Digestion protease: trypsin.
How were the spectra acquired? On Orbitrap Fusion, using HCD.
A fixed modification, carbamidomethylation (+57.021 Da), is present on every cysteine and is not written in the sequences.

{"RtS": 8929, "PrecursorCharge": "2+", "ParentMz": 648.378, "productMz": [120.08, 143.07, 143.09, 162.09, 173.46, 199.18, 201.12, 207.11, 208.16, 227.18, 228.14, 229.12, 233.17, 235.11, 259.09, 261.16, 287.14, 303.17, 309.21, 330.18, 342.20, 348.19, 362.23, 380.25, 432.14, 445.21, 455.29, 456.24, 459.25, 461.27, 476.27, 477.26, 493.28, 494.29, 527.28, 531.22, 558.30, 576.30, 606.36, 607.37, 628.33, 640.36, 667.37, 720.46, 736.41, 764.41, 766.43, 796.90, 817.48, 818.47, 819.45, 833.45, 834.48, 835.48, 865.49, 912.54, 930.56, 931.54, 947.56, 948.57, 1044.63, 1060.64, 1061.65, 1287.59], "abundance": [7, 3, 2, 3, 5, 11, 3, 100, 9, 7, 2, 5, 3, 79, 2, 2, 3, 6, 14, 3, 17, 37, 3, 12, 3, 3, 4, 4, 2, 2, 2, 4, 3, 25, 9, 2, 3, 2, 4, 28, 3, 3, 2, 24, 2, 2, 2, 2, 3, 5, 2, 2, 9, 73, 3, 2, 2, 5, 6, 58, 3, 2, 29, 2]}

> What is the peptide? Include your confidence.
1. SFLLDLLNATGK[Label:2H(4)] [99%]

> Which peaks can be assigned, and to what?
120.08 [immonium F], 199.18 [int(LL-CO)], 201.12 [int(LD-CO)], 207.11 [a2], 208.16 [y2], 227.18 [int(LL)], 228.14 [int(LN)], 229.12 [int(LD)], 233.17 [int(FL-CO)], 235.11 [b2], 261.16 [int(FL)], 287.14 [int(NAT)], 309.21 [y3], 330.18 [b3-H2O], 342.20 [int(LLD)], 348.19 [b3], 362.23 [y4-H2O], 380.25 [y4], 455.29 [int(LLDL)], 461.27 [b4], 476.27 [y5-H2O], 477.26 [y5-NH3], 494.29 [y5], 558.30 [b5-H2O], 576.30 [b5], 607.37 [y6], 720.46 [y7], 817.48 [y8-H2O], 835.48 [y8], 930.56 [y9-H2O], 931.54 [y9-NH3], 948.57 [y9], 1044.63 [y10-NH3], 1061.65 [y10]

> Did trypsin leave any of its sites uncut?
No missed sites.